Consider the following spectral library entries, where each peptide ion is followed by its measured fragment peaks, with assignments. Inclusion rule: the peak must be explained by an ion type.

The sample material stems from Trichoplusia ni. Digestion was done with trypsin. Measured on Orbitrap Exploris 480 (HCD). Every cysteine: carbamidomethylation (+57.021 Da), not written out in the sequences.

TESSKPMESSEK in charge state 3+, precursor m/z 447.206
(129.102 1.00) = y1-18
(130.086 0.09) = y1-17
(147.113 0.11) = y1
(203.102 0.55) = a2
(216.134 0.13) = SK internal
(231.098 0.13) = b2
(358.145 0.05) = PME internal
(404.181 0.09) = y7^2
(450.220 0.11) = y4
(468.228 0.07) = y8^2
(555.261 0.13) = y10^2
(579.261 0.10) = y5
(710.302 0.09) = y6
(789.345 0.05) = y7-18
(807.355 0.84) = y7
(935.450 0.03) = y8
Confidence in the match: 99%

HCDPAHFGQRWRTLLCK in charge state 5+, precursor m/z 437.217
(120.081 0.08) = imm. F
(129.102 0.56) = y1-18
(130.086 0.18) = y1-17
(133.043 0.19) = imm. C(cam)
(141.102 0.11) = PA-28 internal
(147.112 0.18) = y1
(169.097 0.07) = PA internal
(209.103 0.11) = AH internal
(276.066 0.06) = CD internal
(298.097 0.15) = b2
(307.143 0.08) = y2
(395.113 0.30) = b3-18
(413.124 1.00) = b3
(488.934 0.32) = y11^3
(510.177 0.12) = b4
(534.621 0.64) = y12^3
(558.301 0.42) = y13^3
(581.215 0.16) = b5
(590.652 0.16) = y14^3
(659.365 0.09) = y10^2
(724.393 0.09) = y11-17^2
(732.900 0.34) = y11^2
Confidence in the match: 99%